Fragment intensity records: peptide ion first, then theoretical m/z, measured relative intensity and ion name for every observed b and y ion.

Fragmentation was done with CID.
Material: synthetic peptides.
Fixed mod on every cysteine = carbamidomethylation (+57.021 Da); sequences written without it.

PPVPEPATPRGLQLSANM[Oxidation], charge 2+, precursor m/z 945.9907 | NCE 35
280.096 3 y2
294.181 32 b3
351.133 2 y3
391.234 6 b4
438.165 4 y4
503.261 1 y9 2+
520.277 75 b5
550.298 1 b11 2+
551.249 5 y5
602.311 2 y11 2+
617.329 2 b6
670.870 13 b13 2+
679.308 4 y6
686.356 30 y13 2+
688.366 9 b7
727.412 20 b14 2+
770.928 28 b15 2+
789.414 19 b8
792.392 15 y7
799.404 97 y15 2+
806.446 40 b16 2+
848.938 40 y16 2+
849.413 40 y8
863.468 87 b17 2+
886.467 6 b9
897.464 19 y17 2+
1005.515 1 y9
1042.568 11 b10
1099.589 2 b11
1102.567 26 y10
1203.615 10 y11
1212.674 8 b12
1274.652 3 y12
1340.732 4 b13
1371.705 93 y13
1453.816 6 b14
1500.748 7 y14
1540.848 1 b15
1597.800 100 y15
1611.885 3 b16
1696.869 5 y16
1725.928 1 b17
1793.921 1 y17

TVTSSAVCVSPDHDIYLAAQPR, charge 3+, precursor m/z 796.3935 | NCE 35
272.172 16 y2
302.171 3 b3
328.198 1 y6 2+
389.203 1 b4
400.230 15 y3
409.730 3 y7 2+
471.267 50 y4
476.235 2 b5
542.305 55 y5
547.272 6 b6
592.315 6 y10 2+
646.341 5 b7
649.828 5 y11 2+
655.389 35 y6
671.309 2 b13 2+
698.354 100 y12 2+
728.822 9 b14 2+
741.870 88 y13 2+
785.364 34 b15 2+
806.371 1 b8
818.452 50 y7
871.420 70 y15 2+
905.440 19 b9
920.954 78 y16 2+
923.438 16 b17 2+
931.536 6 y8
956.473 59 y17 2+
958.957 22 b18 2+
992.472 14 b10
994.475 27 b19 2+
999.989 41 y18 2+
1043.505 56 y19 2+
1046.563 3 y9
1089.525 1 b11
1107.031 2 b21 2+
1143.563 1 y21 2+
1183.622 1 y10
1204.551 1 b12
1298.649 1 y11
1341.610 1 b13
1395.702 1 y12
1482.734 1 y13
1569.721 2 b15
1732.785 1 b16
1741.833 1 y15
1845.869 1 b17

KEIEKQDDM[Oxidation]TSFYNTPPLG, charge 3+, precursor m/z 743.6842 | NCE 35
258.145 1 b2
286.176 22 y3
371.229 2 b3
383.229 25 y4
436.230 3 b7 2+
484.277 6 y5
500.271 2 b4
567.261 2 b9 2+
598.320 3 y6
617.785 5 b10 2+
628.366 5 b5
661.301 3 b11 2+
734.835 35 b12 2+
756.425 1 b6
761.383 1 y7
816.367 5 b13 2+
865.391 3 y15 2+
871.452 2 b7
873.388 12 b14 2+
908.451 2 y8
923.912 100 b15 2+
929.912 1 y16 2+
972.438 17 b16 2+
986.454 3 y17 2+
986.479 3 b8
995.483 3 y9
1050.975 8 y18 2+
1077.507 1 b18 2+
1096.531 1 y10
1133.514 1 b9
1234.562 1 b10
1243.566 1 y11
1321.594 1 b11
1358.593 1 y12
1468.662 1 b12
1745.769 1 b14

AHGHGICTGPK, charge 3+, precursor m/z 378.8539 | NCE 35
147.113 2 y1
151.097 1 y3 2+
202.095 5 b4 2+
209.103 11 b2
230.606 3 b5 2+
244.166 2 y2
266.125 1 b3
281.636 3 y5 2+
287.148 15 b6 2+
301.187 10 y3
338.178 7 y6 2+
366.689 8 y7 2+
367.164 100 b7 2+
402.235 9 y4
403.184 9 b4
417.687 4 b8 2+
435.219 4 y8 2+
446.198 21 b9 2+
460.205 13 b5
463.729 41 y9 2+
494.725 3 b10 2+
532.259 14 y10 2+
562.265 33 y5
573.289 3 b6
675.349 2 y6
732.371 5 y7
733.320 3 b7
834.368 1 b8
869.430 1 y8
891.389 1 b9
926.451 1 y9

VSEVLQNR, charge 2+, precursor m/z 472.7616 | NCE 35
175.119 3 y1
187.108 16 b2
265.656 4 y4 2+
289.162 26 y2
315.190 1 y5 2+
316.150 22 b3
379.711 16 y6 2+
415.219 38 b4
417.220 70 y3
423.227 13 y7 2+
528.303 25 b5
530.305 100 y4
629.373 56 y5
656.361 12 b6
758.416 57 y6
770.404 3 b7
845.448 18 y7

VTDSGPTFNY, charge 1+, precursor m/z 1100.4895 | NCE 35
316.150 1 b3
403.182 2 b4
443.193 5 y3
460.204 8 b5
544.240 3 y4
557.257 2 b6
641.293 63 y5
658.304 12 b7
698.314 42 y6
785.346 30 y7
805.373 100 b8
900.373 22 y8
919.416 83 b9
1001.421 5 y9

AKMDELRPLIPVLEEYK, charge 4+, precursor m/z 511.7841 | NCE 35
147.113 1 y1
166.094 1 b3 2+
200.139 1 b2
220.113 1 y3 2+
282.150 1 b7 3+
284.634 2 y4 2+
288.128 1 b5 2+
310.176 3 y2
314.501 1 b8 3+
331.180 1 b3
341.176 9 y5 2+
352.195 1 b9 3+
389.890 1 b10 3+
390.711 1 y6 2+
422.721 26 b7 2+
439.219 44 y3
439.237 44 y7 2+
446.207 5 b4
455.264 11 b12 3+
471.247 1 b8 2+
490.629 6 y12 3+
492.958 19 b13 3+
527.789 18 b9 2+
533.643 1 y13 3+
535.973 1 b14 3+
552.321 2 y9 2+
568.261 13 y4
575.249 1 b5
584.331 100 b10 2+
632.858 10 b11 2+
633.341 10 b16 3+
658.364 2 y16 3+
681.345 31 y5
682.392 40 b12 2+
688.333 1 b6
735.440 1 y12 2+
738.934 6 b13 2+
780.414 5 y6
799.961 1 y13 2+
803.455 1 b14 2+
844.435 1 b7
857.475 1 y14 2+
867.977 1 b15 2+
877.467 7 y7
941.487 1 b8
990.551 1 y8
1054.571 1 b9
1103.635 1 y9
1167.655 1 b10

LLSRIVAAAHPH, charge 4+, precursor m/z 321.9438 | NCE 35
156.077 1 y1
178.092 1 y5 3+
195.598 1 y3 2+
227.175 5 b2
231.116 1 y4 2+
253.130 1 y2
266.635 1 y5 2+
272.489 1 y8 3+
292.200 1 b5 2+
302.154 3 y6 2+
314.207 1 b3
341.734 1 b6 2+
344.882 1 b10 3+
351.688 1 y7 2+
353.533 100 y10 3+
377.233 1 b11 3+
377.253 1 b7 2+
390.188 1 y3
391.228 51 y11 3+
408.230 1 y8 2+
412.771 1 b8 2+
448.290 1 b9 2+
461.226 2 y4
470.309 1 b4
486.280 1 y9 2+
516.819 1 b10 2+
529.796 1 y10 2+
532.263 1 y5
565.346 1 b11 2+
583.393 1 b5
603.300 1 y6
702.368 1 y7